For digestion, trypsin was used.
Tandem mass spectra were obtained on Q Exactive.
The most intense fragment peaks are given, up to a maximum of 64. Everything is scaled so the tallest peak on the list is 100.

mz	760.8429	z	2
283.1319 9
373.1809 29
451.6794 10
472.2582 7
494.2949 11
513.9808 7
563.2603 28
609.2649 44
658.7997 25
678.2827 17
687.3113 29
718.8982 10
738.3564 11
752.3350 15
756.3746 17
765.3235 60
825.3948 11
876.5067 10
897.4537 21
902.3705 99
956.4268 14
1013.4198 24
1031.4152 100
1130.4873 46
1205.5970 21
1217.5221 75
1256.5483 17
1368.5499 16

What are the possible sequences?
FGVSVEHSDSWDR (confident)

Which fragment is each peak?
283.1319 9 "none"
373.1809 29 "none"
451.6794 10 "none"
472.2582 7 "b5-18"
494.2949 11 "none"
513.9808 7 "none"
563.2603 28 "y4"
609.2649 44 "y10^2+"
658.7997 25 "y11^2+"
678.2827 17 "y5"
687.3113 29 "y12^2+"
718.8982 10 "none"
738.3564 11 "b7-18"
752.3350 15 "precursor-17^2+"
756.3746 17 "b7"
765.3235 60 "y6"
825.3948 11 "b8-18"
876.5067 10 "none"
897.4537 21 "none"
902.3705 99 "y7"
956.4268 14 "none"
1013.4198 24 "y8-18"
1031.4152 100 "y8"
1130.4873 46 "y9"
1205.5970 21 "none"
1217.5221 75 "y10"
1256.5483 17 "none"
1368.5499 16 "none"